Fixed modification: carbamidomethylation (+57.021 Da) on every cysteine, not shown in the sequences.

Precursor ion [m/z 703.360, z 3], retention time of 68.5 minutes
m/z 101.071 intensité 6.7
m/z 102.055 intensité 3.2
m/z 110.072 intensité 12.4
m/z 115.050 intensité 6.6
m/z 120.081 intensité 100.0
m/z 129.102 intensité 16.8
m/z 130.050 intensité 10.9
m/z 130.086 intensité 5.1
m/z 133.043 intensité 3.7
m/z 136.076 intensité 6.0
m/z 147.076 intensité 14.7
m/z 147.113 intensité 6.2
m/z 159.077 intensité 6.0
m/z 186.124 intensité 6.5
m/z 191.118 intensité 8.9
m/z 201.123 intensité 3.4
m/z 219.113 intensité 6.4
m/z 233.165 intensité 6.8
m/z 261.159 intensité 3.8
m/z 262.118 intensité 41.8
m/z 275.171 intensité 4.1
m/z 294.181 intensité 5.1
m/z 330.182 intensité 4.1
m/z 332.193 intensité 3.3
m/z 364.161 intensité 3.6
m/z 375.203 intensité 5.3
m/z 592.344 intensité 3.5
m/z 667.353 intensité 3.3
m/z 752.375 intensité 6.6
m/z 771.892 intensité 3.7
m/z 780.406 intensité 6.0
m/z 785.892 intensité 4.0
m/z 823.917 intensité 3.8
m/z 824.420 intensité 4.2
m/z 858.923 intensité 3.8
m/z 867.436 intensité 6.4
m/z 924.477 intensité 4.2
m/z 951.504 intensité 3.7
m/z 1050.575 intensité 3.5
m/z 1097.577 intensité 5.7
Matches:
  [Carbamyl]-AFLSSPEHVNRPINGNGKQ | 0.90
Molecular formula: C90H142N30O29
Theoretical neutral mass: 2107.0559 Da
Explained intensity: 74%
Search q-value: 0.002
Neutral mass: 2107.058 Da
Ion assignments: 101.071 -> immonium Q; 102.055 -> immonium E; 110.072 -> immonium H; 115.050 -> b1; 120.081 -> immonium F; 130.050 -> y1-NH3; 147.076 -> y1; 186.124 -> internal GK; 201.123 -> internal LS; 233.165 -> internal FL-CO; 261.159 -> internal FL; 262.118 -> b2; 275.171 -> y2; 332.193 -> y3; 364.161 -> internal PEH; 375.203 -> b3; 667.353 -> y12²⁺; 771.892 -> y14-NH3²⁺; 780.406 -> y14²⁺; 823.917 -> y15²⁺; 824.420 -> y15²⁺+i; 858.923 -> y16-NH3²⁺; 867.436 -> y16²⁺; 1097.577 -> y10

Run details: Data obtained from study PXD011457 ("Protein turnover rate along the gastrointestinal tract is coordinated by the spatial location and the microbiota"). Biological source: Mus musculus. Conditions of this sample: fraction: SAX fraction pH 11. Cleavage enzyme: trypsin. Fragmentation = HCD.